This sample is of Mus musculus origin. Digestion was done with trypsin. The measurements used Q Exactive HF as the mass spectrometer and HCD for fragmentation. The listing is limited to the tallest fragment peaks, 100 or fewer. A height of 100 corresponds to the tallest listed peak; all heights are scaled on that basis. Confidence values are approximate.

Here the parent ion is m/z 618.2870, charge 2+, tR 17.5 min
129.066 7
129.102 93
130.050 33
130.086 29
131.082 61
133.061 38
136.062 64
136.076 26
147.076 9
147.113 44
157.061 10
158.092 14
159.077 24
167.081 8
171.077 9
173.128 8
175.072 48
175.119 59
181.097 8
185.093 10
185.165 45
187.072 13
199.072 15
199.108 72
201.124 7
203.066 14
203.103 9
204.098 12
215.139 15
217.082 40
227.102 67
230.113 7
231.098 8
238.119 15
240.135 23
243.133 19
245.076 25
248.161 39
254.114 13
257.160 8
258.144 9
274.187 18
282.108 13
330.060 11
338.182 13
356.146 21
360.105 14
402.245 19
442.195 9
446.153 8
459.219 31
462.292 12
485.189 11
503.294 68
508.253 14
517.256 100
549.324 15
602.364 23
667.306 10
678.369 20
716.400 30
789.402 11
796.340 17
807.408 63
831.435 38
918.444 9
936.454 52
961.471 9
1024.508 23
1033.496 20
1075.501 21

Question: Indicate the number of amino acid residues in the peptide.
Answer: 11 residues long.

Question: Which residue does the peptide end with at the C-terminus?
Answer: Lysine, symbol K.

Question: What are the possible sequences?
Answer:
#1 DSPEEESTLTK (99%)

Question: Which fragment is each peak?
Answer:
mz,ion
517.256,y9(2+)
129.102,y1-18
807.408,y7
936.454,y8
175.072,a2
147.113,y1
248.161,y2
130.086,y1-17
356.146,int(PEE)
1033.496,y9
678.369,y6
549.324,y5
508.253,y9-18(2+)
203.066,b2
282.108,b3-18
462.292,y4
789.402,y7-18
485.189,int(PEEE)
918.444,y8-18

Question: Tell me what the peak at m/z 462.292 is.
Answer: m/z: 462.292 | Ion: y4 | Description: the last 4 residues (TLTK), charge 1+

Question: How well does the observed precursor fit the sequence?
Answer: The m/z should be 618.2855 in theory, so the error is +2.4 ppm.

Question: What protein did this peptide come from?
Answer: Hypoxia up-regulated protein 1 (Hyou1, Q9JKR6), residues 566 to 576.

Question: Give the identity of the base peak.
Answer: m/z 517.256, ion y9(2+), the last 9 residues (PEEESTLTK), charge 2+.